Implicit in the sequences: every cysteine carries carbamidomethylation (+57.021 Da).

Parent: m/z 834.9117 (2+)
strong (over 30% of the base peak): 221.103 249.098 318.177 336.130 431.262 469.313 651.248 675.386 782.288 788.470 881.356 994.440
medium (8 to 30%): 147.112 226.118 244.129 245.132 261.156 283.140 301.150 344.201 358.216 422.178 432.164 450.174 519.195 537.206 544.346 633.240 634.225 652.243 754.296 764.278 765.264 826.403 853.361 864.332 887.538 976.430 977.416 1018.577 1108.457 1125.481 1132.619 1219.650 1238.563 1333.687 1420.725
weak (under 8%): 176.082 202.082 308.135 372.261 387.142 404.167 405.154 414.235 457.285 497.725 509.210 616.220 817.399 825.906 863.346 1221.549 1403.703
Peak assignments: y1 at 147.112, internal SN at 202.082, a2 at 221.103, y2-17 at 244.129, internal IM at 245.132, b2 at 249.098, y2 at 261.156, y3-17 at 301.150, a3 at 308.135, y3 at 318.177, b3 at 336.130, internal MVI at 344.201, internal IML at 358.216, y4-17 at 414.235, a4 at 422.178, y4 at 431.262, b4-18 at 432.164, b4 at 450.174, internal VIML at 457.285, b9(2+) at 497.725, a5 at 509.210, b5-18 at 519.195, b5 at 537.206, y5 at 544.346, b6-18 at 633.240, b6-17 at 634.225, b6 at 651.248, y6 at 675.386, a7 at 754.296, b7-18 at 764.278, b7-17 at 765.264, b7 at 782.288, y7 at 788.470, precursor-18(2+) at 825.906, precursor-17(2+) at 826.403, a8 at 853.361, b8-18 at 863.346, b8-17 at 864.332, b8 at 881.356, y8 at 887.538, b9-18 at 976.430, b9-17 at 977.416, b9 at 994.440, y9 at 1018.577, b10-17 at 1108.457, b10 at 1125.481, y10 at 1132.619, y11 at 1219.650, b11-17 at 1221.549, b11 at 1238.563, y12 at 1333.687, y13-17 at 1403.703, y13 at 1420.725
Candidates, best first: {"(-17.03)-QHSNSNMVIMLIGNK": "secure"}
Elemental formula: C70H117N21O22S2
Calculated monoisotopic mass: 1667.8123 Da
Error: -2.1 ppm
Share of listed intensity explained: 91%
Backbone bonds with an ion: 13 of 14
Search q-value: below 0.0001
Species: Homo sapiens
Measured neutral mass: 1667.809 Da
Stretches of unproven order: Q1-H2

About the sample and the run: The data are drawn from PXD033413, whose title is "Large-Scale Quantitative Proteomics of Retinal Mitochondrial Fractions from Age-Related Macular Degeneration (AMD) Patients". The specimen is from Homo sapiens. The sample: material: retinal pigment epithelium, organelle-enriched fraction; clinical group: early AMD (Minnesota Grading System stage 2). Digestion was done with trypsin. Run on Orbitrap Fusion Lumos.